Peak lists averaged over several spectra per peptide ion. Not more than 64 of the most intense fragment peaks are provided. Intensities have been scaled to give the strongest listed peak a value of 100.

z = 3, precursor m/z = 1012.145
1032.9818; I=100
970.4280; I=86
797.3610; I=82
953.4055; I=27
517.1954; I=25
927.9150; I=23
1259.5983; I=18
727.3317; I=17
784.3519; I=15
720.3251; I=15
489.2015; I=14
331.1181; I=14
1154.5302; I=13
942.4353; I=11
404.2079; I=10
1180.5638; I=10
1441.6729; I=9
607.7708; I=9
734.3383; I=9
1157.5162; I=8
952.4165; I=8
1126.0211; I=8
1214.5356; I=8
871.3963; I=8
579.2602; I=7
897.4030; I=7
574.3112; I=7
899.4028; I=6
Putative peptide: DTNWPLGWPIGGFPGPQGPYYC(cam)GIGAEK
Estimated probability: 99%
Modifications: carbamidomethylation on C22
Elemental formula: C142H196N34O39S
Matched intensity: 99%
Cleavages seen: 15 of 27
Annotated peaks: 404.2079 [y4] | 574.3112 [y6] | 734.3383 [y7] | 897.4030 [y8] | 1157.5162 [y10] | 579.2602 [y10++] | 1214.5356 [y11] | 607.7708 [y11++] | 720.3251 [y13++] | 797.3610 [y15++] | 899.4028 [y17++] | 927.9150 [y18++] | 1032.9818 [y20++] | 1126.0211 [y21++] | 1154.5302 [y22++] | 1259.5983 [y24++] | 331.1181 [b3] | 517.1954 [b4] | 727.3317 [b6] | 784.3519 [b7] | 970.4280 [b8] | 1180.5638 [b10] | 1441.6729 [b13] | 952.4165 [b8-H2O] | 953.4055 [b8-NH3] | 489.2015 [a4] | 942.4353 [a8]

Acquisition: The sample comes from Zea mays. The experiment used CID for fragmentation.